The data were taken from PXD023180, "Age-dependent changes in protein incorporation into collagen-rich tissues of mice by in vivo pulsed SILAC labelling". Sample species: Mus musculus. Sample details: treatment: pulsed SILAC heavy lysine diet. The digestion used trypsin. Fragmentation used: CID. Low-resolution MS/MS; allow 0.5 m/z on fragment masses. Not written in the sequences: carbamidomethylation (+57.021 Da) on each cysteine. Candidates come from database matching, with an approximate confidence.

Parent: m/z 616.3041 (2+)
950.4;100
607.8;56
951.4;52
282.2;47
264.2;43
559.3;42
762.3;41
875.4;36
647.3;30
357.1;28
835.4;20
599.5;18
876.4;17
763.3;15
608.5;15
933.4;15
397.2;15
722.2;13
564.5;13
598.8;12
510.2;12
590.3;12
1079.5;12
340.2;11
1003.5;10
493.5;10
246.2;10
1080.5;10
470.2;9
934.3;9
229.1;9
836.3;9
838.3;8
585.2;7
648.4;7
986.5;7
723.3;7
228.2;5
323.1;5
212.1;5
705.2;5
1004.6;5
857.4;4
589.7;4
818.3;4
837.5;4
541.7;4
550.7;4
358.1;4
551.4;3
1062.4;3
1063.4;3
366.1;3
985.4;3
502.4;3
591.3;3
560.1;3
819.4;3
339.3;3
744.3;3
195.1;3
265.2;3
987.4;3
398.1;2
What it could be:
* NNQIDHIDEK[Label:13C(6)] (99%)
Modified residues: a heavy SILAC label on K10
Calculated mass: 1230.5936 Da
Precursor error: +0.0 ppm
Explained intensity: 77%
Backbone bonds with an ion: 9 of 9
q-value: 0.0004
Protein: Lumican (Lum, P51885)
Location: 75-84
Species: Mus musculus
Interpreted peaks:
mz,ion
282.2,y2+ +EK[Label:13C(6)]
397.2,y3+ +D
510.2,y4+ +I
647.3,y5+ +H
762.3,y6+ +D
875.4,y7+ +I
1003.5,y8+ +Q
502.4,y8++
559.3,y9++ +N
229.1,b2+ +NN
357.1,b3+ +Q
470.2,b4+ +I
585.2,b5+ +D
722.2,b6+ +H
835.4,b7+ +I
950.4,b8+ +D
1079.5,b9+ +E
264.2,y2-H2O+
744.3,y6-H2O+
857.4,y7-H2O+
985.4,y8-H2O+
986.5,y8-NH3+
212.1,b2-NH3+
339.3,b3-H2O+
340.2,b3-NH3+
705.2,b6-NH3+
818.3,b7-NH3+
933.4,b8-NH3+
1062.4,b9-NH3+
358.1,b3+ M+1
398.1,y3+ M+1
648.4,y5+ M+1
723.3,b6+ M+1
763.3,y6+ M+1
836.3,b7+ M+1
876.4,y7+ M+1
934.3,b8-NH3+ M+1
951.4,b8+ M+1
987.4,y8-NH3+ M+1
1004.6,y8+ M+1
1080.5,b9+ M+1